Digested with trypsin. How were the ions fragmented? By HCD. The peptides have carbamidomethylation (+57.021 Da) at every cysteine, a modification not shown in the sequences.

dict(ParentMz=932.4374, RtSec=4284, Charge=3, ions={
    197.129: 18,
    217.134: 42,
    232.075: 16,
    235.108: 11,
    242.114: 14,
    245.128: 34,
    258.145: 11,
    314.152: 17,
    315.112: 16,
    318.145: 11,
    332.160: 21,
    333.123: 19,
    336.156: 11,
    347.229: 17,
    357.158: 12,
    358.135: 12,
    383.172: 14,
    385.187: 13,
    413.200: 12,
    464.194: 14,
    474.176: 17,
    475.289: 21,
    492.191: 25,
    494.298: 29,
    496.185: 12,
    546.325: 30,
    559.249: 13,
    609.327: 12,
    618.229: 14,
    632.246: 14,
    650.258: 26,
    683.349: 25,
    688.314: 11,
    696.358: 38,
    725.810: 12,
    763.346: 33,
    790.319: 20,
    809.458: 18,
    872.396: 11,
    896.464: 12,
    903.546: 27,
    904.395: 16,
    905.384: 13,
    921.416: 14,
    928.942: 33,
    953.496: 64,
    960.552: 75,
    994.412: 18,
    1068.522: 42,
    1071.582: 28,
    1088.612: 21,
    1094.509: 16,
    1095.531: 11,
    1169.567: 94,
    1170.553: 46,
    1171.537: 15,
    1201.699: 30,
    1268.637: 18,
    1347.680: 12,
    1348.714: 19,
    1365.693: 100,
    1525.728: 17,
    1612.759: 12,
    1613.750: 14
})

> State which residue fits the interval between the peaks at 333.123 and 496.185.
Observed 163.062, residue mass 163.063, matched to tyrosine (Y).

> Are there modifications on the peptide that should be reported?
Nope.

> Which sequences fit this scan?
ACTYATISAPFSCPVTDGSLSDFSIK (confidence 0.99)

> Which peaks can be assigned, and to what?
[(197.129, "int PV"), (217.134, "int PF-CO"), (232.075, "b2"), (235.108, "int YA"), (245.128, "int PF"), (258.145, "int GSL"), (314.152, "int PFS-H2O"), (315.112, "b3-H2O"), (318.145, "int TYA-H2O"), (332.160, "int PFS"), (333.123, "b3"), (336.156, "int TYA"), (347.229, "y3"), (357.158, "int CPV"), (492.191, "int PFSC"), (494.298, "y4"), (496.185, "b4"), (609.327, "y5"), (650.258, "b6-H2O"), (683.349, "y13++"), (688.314, "int PFSCPV"), (696.358, "y6"), (763.346, "b7-H2O"), (896.464, "y8"), (921.416, "b9-H2O"), (928.942, "y17++"), (953.496, "y9"), (1068.522, "y10"), (1169.567, "y11"), (1268.637, "y12"), (1347.680, "y13-H2O"), (1365.693, "y13"), (1525.728, "y14"), (1612.759, "y15"), (1613.750, "y15 isotope")]

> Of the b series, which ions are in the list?
b2, b3 and b4.

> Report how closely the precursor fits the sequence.
Taking 932.4349 as the calculated m/z, the error equals +2.6 ppm.

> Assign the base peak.
m/z 1365.693 is labelled y13, which refers to the last 13 residues (PVTDGSLSDFSIK), charge 1+.